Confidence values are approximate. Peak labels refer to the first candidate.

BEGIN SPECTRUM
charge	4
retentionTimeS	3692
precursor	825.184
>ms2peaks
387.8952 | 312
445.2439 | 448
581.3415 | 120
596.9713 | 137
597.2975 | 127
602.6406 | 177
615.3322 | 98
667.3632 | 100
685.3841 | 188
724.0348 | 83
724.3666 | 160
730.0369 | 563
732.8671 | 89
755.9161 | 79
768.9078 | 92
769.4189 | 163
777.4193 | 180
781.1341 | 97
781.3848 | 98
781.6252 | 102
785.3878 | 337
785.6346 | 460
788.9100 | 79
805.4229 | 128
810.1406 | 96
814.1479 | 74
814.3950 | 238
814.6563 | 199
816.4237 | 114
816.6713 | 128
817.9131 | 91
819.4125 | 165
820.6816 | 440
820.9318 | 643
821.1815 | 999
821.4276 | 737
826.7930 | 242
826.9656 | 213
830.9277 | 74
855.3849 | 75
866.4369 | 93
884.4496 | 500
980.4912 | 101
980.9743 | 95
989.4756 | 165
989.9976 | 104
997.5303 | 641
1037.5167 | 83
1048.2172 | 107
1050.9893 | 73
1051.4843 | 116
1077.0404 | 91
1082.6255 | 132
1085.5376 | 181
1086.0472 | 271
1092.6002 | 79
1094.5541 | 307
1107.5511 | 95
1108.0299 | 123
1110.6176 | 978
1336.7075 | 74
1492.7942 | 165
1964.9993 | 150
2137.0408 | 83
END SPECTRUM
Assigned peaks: {"y10^2": 581.34, "y10^3": 387.90, "y12^2 +GD": 667.36, "y12^3": 445.24, "y14^2 +QD": 788.91, "y16^3 +QT": 602.64, "y18^2 +GD": 989.48, "y20^2 +PL": 1094.55, "y20^3": 730.04, "y22^3 +LL": 805.42, "b7": 769.42, "b8 +D": 884.45, "b9 +L": 997.53, "b10 +L": 1110.62, "b14": 1492.79, "b18": 1965.00, "b20 +GD": 2137.04, "y15-NH3^2": 830.93, "y18-NH3^2": 980.97, "y19-NH3^2": 1037.52, "y20-H2O^2": 1085.54, "y20-NH3^2": 1086.05, "b8-H2O": 866.44, "b9-NH3": 980.49, "b10-H2O": 1092.60, "a10": 1082.63, "precursor-H2O^4": 820.68, "precursor-NH3^4": 820.93, "precursor-NH3^4+i": 821.18, "precursor-NH3^4+2i": 821.43}
Match: EVVVRADDLLPLGDQTQDGDFGSRLRGRGR (highly likely)
Molecular formula: C138H229N47O47
Calculated monoisotopic mass: 3296.6974 Da
Observed mass: 3296.707 Da

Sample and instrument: The sample was prepared from Homo sapiens. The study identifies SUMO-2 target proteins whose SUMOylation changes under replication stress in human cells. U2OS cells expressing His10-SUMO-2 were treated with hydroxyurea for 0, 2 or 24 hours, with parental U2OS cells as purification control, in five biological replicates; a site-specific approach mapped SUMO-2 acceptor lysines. Digestion enzyme: trypsin. Dissociation method: HCD.